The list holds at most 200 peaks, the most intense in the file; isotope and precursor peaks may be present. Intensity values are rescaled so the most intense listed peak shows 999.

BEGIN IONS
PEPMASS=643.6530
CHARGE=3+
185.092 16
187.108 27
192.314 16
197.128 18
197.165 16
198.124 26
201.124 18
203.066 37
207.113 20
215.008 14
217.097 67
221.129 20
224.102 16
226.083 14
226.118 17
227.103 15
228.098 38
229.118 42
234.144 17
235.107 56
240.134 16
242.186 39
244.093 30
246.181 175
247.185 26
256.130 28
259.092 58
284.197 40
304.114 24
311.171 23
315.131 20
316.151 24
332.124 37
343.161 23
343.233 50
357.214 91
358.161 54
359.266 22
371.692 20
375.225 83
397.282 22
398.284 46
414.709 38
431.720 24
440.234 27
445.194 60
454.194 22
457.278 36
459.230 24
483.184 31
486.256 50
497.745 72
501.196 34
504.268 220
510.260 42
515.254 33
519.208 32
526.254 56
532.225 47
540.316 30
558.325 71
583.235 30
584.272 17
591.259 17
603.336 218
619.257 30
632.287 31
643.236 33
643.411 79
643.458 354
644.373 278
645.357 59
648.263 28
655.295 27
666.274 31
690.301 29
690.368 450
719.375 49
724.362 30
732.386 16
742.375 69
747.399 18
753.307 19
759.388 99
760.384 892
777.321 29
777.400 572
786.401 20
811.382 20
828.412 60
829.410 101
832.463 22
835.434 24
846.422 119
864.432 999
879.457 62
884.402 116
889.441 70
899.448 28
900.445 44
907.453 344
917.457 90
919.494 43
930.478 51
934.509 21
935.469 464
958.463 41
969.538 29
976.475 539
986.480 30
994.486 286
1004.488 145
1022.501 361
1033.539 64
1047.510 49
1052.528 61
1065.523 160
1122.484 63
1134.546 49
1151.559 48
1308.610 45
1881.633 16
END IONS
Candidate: KLGGTTSDFSASSSVEEVK
Posterior probability: 99%
Modifications: none
Monoisotopic mass: 1927.9375 Da
Precursor mass error: -0.2 ppm
Protein match: THO complex subunit MFT1 (MFT1, P33441)
Species: Saccharomyces cerevisiae
Order not fixed by the main ion series: K1-L2, G3-T5, V18-K19
Annotation:
mz,ion
246.181,y2+
375.225,y3+
504.268,y4+
603.336,y5+
690.368,y6+
777.400,y7+
864.432,y8+
935.469,y9+
1022.501,y10+
242.186,b2+
457.278,b5+
558.325,b6+
645.357,b7+
760.384,b8+
907.453,b9+
994.486,b10+
497.745,b10++
1065.523,b11+
357.214,y3-H2O+
486.256,y4-H2O+
759.388,y7-H2O+
846.422,y8-H2O+
917.457,y9-H2O+
459.230,y9-H2O++
1004.488,y10-H2O+
1151.559,y11-H2O+
540.316,b6-H2O+
742.375,b8-H2O+
371.692,b8-H2O++
889.441,b9-H2O+
976.475,b10-H2O+
1047.510,b11-H2O+
1134.546,b12-H2O+
1308.610,b14-H2O+
655.295,b14-NH3++
732.386,a8+
879.457,a9+
187.108,internal-SV
201.124,internal-VE-CO
203.066,internal-SD
207.113,internal-FS-CO
217.097,internal-FS-H2O
229.118,internal-VE
235.107,internal-FS
259.092,internal-EE
304.114,internal-TSD
316.151,internal-SVE
358.161,internal-VEE
445.194,internal-SVEE
247.185,y2+ M+1

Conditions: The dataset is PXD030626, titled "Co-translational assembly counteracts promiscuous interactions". The sample was obtained from Saccharomyces cerevisiae. Proteolysis: trypsin. The peptides were measured on Orbitrap Fusion Lumos. Fragment peaks have been charge-reduced to 1+ wherever their charge could be determined.